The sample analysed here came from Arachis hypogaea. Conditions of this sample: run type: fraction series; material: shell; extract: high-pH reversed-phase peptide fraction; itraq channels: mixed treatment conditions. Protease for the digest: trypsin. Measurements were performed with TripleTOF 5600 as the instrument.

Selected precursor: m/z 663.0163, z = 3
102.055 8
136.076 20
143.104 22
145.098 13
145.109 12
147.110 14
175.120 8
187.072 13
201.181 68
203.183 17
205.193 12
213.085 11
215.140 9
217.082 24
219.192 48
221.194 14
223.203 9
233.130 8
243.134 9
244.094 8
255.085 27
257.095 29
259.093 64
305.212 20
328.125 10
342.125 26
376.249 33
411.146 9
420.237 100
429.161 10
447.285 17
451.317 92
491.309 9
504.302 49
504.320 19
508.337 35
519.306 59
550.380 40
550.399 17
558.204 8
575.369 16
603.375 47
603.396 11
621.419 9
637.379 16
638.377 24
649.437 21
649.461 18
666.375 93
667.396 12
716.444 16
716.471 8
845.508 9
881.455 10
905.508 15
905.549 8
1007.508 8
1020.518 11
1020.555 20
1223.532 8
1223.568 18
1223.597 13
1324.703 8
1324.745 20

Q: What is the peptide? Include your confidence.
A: (itraq8)-AAGVLENFDEGEK(itraq8), probability 0.98

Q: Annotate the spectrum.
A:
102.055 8 immonium E
136.076 20 ?
143.104 22 ?
145.098 13 ?
145.109 12 ?
147.110 14 ?
175.120 8 ?
187.072 13 ?
201.181 68 ?
203.183 17 ?
205.193 12 ?
213.085 11 ?
215.140 9 ?
217.082 24 ?
219.192 48 ?
221.194 14 ?
223.203 9 ?
233.130 8 ?
243.134 9 ?
244.094 8 ?
255.085 27 ?
257.095 29 ?
259.093 64 ?
305.212 20 whole tag
328.125 10 ?
342.125 26 ?
376.249 33 b1
411.146 9 ?
420.237 100 ?
429.161 10 ?
447.285 17 b2
451.317 92 y1
491.309 9 ?
504.302 49 b3
504.320 19 ?
508.337 35 ?
519.306 59 ?
550.380 40 ?
550.399 17 ?
558.204 8 ?
575.369 16 ?
603.375 47 b4
603.396 11 ?
621.419 9 ?
637.379 16 y3
638.377 24 ?
649.437 21 ?
649.461 18 ?
666.375 93 ?
667.396 12 ?
716.444 16 ?
716.471 8 ?
845.508 9 b6
881.455 10 y5
905.508 15 ?
905.549 8 ?
1007.508 8 ?
1020.518 11 ?
1020.555 20 ?
1223.532 8 ?
1223.568 18 ?
1223.597 13 ?
1324.703 8 ?
1324.745 20 ?

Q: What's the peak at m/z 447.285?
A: m/z: 447.285 | Ion: b2 | Description: the first 2 residues (AA), charge 1+

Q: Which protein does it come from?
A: NADH-ubiquinone reductase complex 1 MLRQ subunit (Ahy_A05g022368, A0A445D0J2), residues 53 to 65 (other genes whose proteins hold it: 1).